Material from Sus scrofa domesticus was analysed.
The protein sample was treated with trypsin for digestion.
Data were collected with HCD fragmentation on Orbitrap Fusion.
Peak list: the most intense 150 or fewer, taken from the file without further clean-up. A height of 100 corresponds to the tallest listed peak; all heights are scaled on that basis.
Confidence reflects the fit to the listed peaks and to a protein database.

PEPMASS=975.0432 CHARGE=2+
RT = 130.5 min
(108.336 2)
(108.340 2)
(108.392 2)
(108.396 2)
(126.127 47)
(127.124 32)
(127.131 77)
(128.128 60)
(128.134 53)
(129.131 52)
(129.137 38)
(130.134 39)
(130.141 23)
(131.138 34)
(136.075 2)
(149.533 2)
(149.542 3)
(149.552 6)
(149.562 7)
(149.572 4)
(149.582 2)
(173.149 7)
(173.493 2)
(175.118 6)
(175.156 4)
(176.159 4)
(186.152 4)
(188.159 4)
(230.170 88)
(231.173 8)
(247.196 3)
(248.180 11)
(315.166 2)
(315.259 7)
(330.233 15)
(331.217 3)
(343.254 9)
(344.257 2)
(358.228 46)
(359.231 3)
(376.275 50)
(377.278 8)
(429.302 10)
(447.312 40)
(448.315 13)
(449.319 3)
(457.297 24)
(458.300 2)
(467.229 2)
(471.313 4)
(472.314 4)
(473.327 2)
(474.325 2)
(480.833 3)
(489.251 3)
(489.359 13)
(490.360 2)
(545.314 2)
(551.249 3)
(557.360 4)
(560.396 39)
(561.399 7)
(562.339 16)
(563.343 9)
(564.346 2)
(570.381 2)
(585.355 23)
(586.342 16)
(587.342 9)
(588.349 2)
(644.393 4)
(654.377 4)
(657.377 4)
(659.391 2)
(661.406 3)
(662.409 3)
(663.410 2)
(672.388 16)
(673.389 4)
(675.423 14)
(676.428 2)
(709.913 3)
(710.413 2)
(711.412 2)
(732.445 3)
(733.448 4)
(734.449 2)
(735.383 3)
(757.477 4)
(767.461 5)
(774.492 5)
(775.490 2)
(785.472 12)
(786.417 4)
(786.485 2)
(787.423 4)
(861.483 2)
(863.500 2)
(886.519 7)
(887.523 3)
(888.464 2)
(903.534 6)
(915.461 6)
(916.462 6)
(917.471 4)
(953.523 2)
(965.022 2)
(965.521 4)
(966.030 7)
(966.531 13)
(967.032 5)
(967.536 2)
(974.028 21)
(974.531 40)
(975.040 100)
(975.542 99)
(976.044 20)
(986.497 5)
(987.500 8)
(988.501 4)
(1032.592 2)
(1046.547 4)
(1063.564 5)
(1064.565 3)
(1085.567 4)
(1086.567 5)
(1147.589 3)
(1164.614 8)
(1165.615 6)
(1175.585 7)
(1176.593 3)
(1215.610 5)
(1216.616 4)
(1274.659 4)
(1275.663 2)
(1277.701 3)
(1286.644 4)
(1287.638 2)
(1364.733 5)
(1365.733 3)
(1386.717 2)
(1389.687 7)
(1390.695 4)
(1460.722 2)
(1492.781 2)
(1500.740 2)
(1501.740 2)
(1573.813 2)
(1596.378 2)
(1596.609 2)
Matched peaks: 376.275 [y1 +K(tmt)] | 489.359 [y2 +L] | 560.396 [y3 +A] | 675.423 [y4 +D] | 774.492 [y5 +V] | 903.534 [y6 +E] | 1063.564 [y7 +C(cam)] | 1164.614 [y8 +T] | 1277.701 [y9 +L] | 1364.733 [y10 +S] | 1492.781 [y11 +Q] | 358.228 [b1 +(tmt)-Q] | 457.297 [b2 +V] | 585.355 [b3 +Q] | 672.388 [b4 +S] | 785.472 [b5 +L] | 886.519 [b6 +T] | 1046.547 [b7 +C(cam)] | 1175.585 [b8 +E] | 1274.659 [b9 +V] | 1389.687 [b10 +D] | 1460.722 [b11 +A] | 1573.813 [b12 +L] | 1147.589 [y8-NH3] | 654.377 [b4-H2O] | 767.461 [b5-H2O] | 330.233 [a1] | 429.302 [a2] | 557.360 [a3] | 644.393 [a4] | 757.477 [a5] | 966.030 [p-H2O++] | 966.531 [p-NH3++] | 975.040 [p++] | 315.166 [int VQS] | 230.170 [whole tag] | 126.127 [tag reporter] | 127.124 [tag reporter] | 127.131 [tag reporter] | 128.128 [tag reporter] | 128.134 [tag reporter] | 129.131 [tag reporter] | 129.137 [tag reporter] | 130.134 [tag reporter] | 130.141 [tag reporter] | 131.138 [tag reporter] | 231.173 [whole tag isotope] | 359.231 [b1 isotope] | 377.278 [y1 isotope] | 458.300 [b2 isotope] | 490.360 [y2 isotope] | 561.399 [y3 isotope] | 673.389 [b4 isotope] | 676.428 [y4 isotope] | 775.490 [y5 isotope] | 887.523 [b6 isotope] | 967.032 [p-NH3++ isotope] | 967.536 [p-NH3++ 2nd isotope] | 975.542 [p++ isotope] | 976.044 [p++ 2nd isotope] | 1064.565 [y7 isotope] | 1165.615 [y8 isotope] | 1176.593 [b8 isotope] | 1275.663 [b9 isotope] | 1365.733 [y10 isotope] | 1390.695 [b10 isotope]
Proposed peptides: {"(tmt)-QVQSLTC(cam)EVDALK(tmt)": "99%"}
Modified residues: a TMT 6/10/11-plex tag on the N-terminus, carbamidomethylation on C7 and a TMT 6/10/11-plex tag on K13
Intensity explained: 74%
Cleavages seen: 12 of 12
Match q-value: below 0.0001
Residues the ladder does not order: none